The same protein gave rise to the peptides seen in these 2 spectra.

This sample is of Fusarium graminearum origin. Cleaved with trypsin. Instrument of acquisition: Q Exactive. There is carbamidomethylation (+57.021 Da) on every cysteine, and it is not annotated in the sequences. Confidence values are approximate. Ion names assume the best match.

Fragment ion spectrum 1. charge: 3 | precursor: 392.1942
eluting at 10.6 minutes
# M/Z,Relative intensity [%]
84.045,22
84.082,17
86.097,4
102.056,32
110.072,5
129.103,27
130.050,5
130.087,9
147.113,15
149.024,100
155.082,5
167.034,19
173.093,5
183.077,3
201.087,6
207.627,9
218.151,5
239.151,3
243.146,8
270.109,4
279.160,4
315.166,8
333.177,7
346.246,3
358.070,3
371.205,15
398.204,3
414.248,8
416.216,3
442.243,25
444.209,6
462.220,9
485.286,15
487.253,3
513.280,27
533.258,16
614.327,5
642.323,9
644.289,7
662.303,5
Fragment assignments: 147.11 y1; 218.15 y2; 333.18 y3; 462.22 y4; 533.26 y5; 662.30 y6; 371.21 b3; 442.24 b4; 513.28 b5; 642.32 b6; 129.10 y1-H2O; 130.09 y1-NH3; 315.17 y3-H2O; 444.21 y4-H2O; 644.29 y6-H2O; 239.15 b2-NH3; 414.25 a4; 485.29 a5; 614.33 a6; 84.05 immonium E-H2O; 84.08 immonium K-NH3; 102.06 immonium E
Ranking:
1. VRDAAEAES(+27.99)AK | 0.90

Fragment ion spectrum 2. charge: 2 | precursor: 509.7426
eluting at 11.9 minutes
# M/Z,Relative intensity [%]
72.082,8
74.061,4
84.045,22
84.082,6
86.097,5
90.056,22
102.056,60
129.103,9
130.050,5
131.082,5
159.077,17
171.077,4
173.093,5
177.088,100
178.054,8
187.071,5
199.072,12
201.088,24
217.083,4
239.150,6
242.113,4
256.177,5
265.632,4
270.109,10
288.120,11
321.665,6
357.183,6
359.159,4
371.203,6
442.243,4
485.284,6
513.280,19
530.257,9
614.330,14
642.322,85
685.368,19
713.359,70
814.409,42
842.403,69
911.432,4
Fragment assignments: 90.06 y1; 177.09 y2; 256.18 b2; 371.20 b3; 442.24 b4; 513.28 b5; 642.32 b6; 321.67 b6 2+; 713.36 b7; 357.18 b7 2+; 842.40 b8; 159.08 y2-H2O; 288.12 y3-H2O; 359.16 y4-H2O; 239.15 b2-NH3; 911.43 b9-H2O; 485.28 a5; 614.33 a6; 685.37 a7; 814.41 a8; 173.09 internal AE-CO; 187.07 internal DA; 199.07 internal ES-H2O; 201.09 internal AE; 217.08 internal ES; 72.08 immonium V; 84.05 immonium E-H2O; 102.06 immonium E
Ranking:
1. VRDAAEAESA | 0.99

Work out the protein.
60S ribosomal protein L13 (FUG_LOCUS832, A0A2H3FQL3, Gibberella zeae).

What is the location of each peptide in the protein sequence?
VRDAAEAESA (201-210), VRDAAEAESAK (201-211).

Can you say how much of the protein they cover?
Of the 212 residues in the protein, the peptides cover 11, or 5%.